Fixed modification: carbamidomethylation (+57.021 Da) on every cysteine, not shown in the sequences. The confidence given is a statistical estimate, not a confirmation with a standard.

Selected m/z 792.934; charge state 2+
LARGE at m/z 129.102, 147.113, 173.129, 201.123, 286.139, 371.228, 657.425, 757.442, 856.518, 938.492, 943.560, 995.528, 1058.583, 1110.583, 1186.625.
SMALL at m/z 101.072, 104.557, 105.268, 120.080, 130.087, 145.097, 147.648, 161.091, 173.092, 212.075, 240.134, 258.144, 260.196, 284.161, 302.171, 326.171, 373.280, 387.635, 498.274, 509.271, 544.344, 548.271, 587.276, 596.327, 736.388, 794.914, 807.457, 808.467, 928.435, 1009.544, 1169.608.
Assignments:
ion	m/z
y1 +K	147.113
y2 +L	260.196
y3 +L	373.280
y5 +GN	544.344
y6 +L	657.425
y8 +AQ	856.518
y9 +S	943.560
y10 +D	1058.583
y14²⁺	736.388
b3 +LN(deam)G	286.139
b9	928.435
y1-H2O	129.102
y1-NH3	130.087
y11-NH3	1169.608
b5-H2O	509.271
a2	201.123
a3	258.144
Imm-Q	101.072
Interpretation: LN(deam)GLQDSAQLGNLLK, confident, 99%
Modifications: deamidation on N2 | Molecular formula: C68H117N19O24 | Calculated mass: 1583.8519 Da | Protein match: Protein phosphatase 1 regulatory subunit 37 (PPP1R37, O75864)

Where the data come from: Species of origin: Homo sapiens. The sample: material: colorectal tissue, microdissected cells (FFPE); clinical group: adenoma. Protein cleavage by trypsin. MS2 fragmentation method: HCD.